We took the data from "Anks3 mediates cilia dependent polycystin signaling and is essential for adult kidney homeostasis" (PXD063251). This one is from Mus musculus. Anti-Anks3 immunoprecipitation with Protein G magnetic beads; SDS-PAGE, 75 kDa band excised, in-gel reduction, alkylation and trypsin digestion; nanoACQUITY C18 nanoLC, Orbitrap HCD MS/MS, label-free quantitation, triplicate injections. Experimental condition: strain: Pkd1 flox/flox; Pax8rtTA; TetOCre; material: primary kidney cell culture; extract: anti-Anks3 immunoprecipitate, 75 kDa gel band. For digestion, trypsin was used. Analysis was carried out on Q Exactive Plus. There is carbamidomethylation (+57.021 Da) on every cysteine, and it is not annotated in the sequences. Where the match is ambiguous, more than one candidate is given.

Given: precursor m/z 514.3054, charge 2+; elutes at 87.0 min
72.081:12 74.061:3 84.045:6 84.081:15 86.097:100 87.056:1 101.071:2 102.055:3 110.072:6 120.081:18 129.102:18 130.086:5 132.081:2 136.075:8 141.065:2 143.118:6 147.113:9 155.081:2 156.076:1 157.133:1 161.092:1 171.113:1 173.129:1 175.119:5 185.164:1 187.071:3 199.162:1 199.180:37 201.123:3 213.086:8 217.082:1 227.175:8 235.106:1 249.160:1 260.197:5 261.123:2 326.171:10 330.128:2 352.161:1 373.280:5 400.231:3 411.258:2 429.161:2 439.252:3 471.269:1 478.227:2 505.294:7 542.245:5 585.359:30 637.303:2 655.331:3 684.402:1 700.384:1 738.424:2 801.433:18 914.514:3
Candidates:
1. IITDPDILK 0.99
Mods: none; Mass error: +0.1 ppm; Matched intensity: 72%; Taxon: Mus musculus; Neutral mass: 1026.596 Da; Residues the ladder does not order: P5-D6
Annotation:
147.113 → y1
260.197 → y2
373.280 → y3
585.359 → y5
700.384 → y6
801.433 → y7
914.514 → y8
227.175 → b2
655.331 → b6
129.102 → y1-H2O
130.086 → y1-NH3
199.180 → a2
505.294 → prec-H2O²⁺
213.086 → int. DP
217.082 → int. TD
326.171 → int. PDI
429.161 → int. TDPD
439.252 → int. PDIL
74.061 → imm T
84.081 → imm K-NH3
86.097 → imm L/I